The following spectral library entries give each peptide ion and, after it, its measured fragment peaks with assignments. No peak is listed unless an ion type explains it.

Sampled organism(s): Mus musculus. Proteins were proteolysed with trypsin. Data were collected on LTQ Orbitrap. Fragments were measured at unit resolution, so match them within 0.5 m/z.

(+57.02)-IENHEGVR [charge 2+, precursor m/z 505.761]
175.11   12 "y1"; 272.18   17 "a2"; 274.27   12 "y2"; 300.06   16 "b2"; 331.35   21 "y3"; 356.35   16 "y6^2"; 414.27   10 "b3"; 442.26   13 "y4-18"
460.21   34 "y4"; 461.37   13 "y4 M+1"; 597.44   26 "y5"; 680.42   14 "b5"; 711.59   100 "y6"; 712.54   35 "y6 M+1"; 737.41   20 "b6"; 840.56   34 "y7"
841.47   13 "y7 M+1"
Certainty: good